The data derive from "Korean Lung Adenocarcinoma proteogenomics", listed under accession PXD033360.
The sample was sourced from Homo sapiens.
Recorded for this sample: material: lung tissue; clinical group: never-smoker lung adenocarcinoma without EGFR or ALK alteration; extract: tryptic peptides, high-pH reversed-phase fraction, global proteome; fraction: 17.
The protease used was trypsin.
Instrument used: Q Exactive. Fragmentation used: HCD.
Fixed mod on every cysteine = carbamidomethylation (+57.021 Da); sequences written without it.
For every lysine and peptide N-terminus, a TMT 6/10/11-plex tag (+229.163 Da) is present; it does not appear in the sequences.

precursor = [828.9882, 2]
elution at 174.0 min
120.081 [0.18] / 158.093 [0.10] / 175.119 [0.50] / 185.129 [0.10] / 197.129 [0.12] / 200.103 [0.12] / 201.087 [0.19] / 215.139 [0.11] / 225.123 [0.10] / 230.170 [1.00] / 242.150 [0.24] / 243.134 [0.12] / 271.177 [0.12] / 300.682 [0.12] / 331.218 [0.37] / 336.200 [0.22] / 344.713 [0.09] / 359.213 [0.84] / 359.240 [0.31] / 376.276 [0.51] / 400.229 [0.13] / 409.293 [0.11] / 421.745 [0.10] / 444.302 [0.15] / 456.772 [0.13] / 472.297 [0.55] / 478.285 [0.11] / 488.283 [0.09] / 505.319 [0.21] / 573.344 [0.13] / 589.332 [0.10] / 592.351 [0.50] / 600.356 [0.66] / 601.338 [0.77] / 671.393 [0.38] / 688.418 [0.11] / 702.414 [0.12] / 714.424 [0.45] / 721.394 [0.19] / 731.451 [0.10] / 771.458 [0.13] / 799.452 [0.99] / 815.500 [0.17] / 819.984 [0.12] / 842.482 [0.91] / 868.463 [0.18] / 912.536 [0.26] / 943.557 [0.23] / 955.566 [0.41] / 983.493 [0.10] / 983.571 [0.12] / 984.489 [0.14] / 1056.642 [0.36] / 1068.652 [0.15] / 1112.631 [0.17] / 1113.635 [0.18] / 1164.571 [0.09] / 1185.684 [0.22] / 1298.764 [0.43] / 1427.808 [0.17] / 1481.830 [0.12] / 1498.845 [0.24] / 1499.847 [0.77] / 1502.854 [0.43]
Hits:
* ELELQILTEAIR, probability 99%
Elemental formula: C71[13C]4H130N17[15N]O23 | Error: -2.6 ppm | Matched intensity: 52% | Backbone bonds with an ion: 10 of 11 | Species: Homo sapiens | Measured neutral mass: 1655.962 Da | Residues the ladder does not order: A10-I11
Ions assigned: {"y1-NH3": 158.093, "y1": 175.119, "int. AI": 185.129, "int. LT-H2O": 197.129, "int. EA": 201.087, "int. LT": 215.139, "int. LE-H2O": 225.123, "tag ion": 230.170, "int. LQ": 242.150, "int. LE": 243.134, "y2-NH3": 271.177, "a1": 331.218, "b1": 359.213, "y3": 359.240, "a2": 444.302, "b2": 472.297, "y4": 488.283, "a3": 573.344, "y5": 589.332, "b3": 601.338, "y6": 702.414, "b4": 714.424, "y7": 815.500, "prec-H2O++": 819.984, "b5": 842.482, "y8": 943.557, "b6": 955.566, "y9": 1056.642, "b7": 1068.652, "y10": 1185.684}